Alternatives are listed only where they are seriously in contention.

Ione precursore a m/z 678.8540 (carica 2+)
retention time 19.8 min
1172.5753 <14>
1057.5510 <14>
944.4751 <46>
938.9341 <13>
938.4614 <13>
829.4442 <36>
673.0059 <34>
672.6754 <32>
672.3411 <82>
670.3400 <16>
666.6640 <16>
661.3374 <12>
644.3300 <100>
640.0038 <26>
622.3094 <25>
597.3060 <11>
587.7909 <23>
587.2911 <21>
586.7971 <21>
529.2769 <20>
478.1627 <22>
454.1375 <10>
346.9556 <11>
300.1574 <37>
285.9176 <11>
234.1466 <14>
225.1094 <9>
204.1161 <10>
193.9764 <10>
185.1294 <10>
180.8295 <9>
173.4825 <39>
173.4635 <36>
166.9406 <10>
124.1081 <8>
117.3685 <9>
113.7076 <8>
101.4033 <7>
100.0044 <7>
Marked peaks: 234.1466: y2+ +SK; 644.3300: y6+; 829.4442: y8+ +GK; 944.4751: y9+ +N(deam); 1057.5510: y10+ +L; 529.2769: y10++; 1172.5753: y11+ +D; 586.7971: y11++; 622.3094: y12++ +A; 185.1294: b2+ +IA; 300.1574: b3+ +D; 670.3400: prec-NH3++
Ranking: {"IADLN(deam)GKPPTDSK": 0.99}
Modifications: deamidation on N5
Elemental formula: C58H97N15O22
Theoretical neutral mass: 1355.6933 Da
Error: +0.1 ppm
Cleavages seen: 7 of 12
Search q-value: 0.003
Protein's organism: Schizosaccharomyces japonicus
Precursor neutral mass: 1355.693 Da
Order not shown by the fragments: G6-K7, P8-D11, S12-K13

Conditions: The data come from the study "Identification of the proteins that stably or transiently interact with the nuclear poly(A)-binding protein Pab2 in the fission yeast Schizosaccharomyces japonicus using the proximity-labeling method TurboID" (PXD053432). The sample material stems from Schizosaccharomyces japonicus. Recorded for this sample: material: vegetative cells; genotype: Pab2-TurboID fusion; treatment: bait: Pab2-TurboID proximity labeling; extract: streptavidin enrichment of biotinylated proteins. Cleaved with trypsin. MS2 spectra: HCD, acquired on Orbitrap Fusion.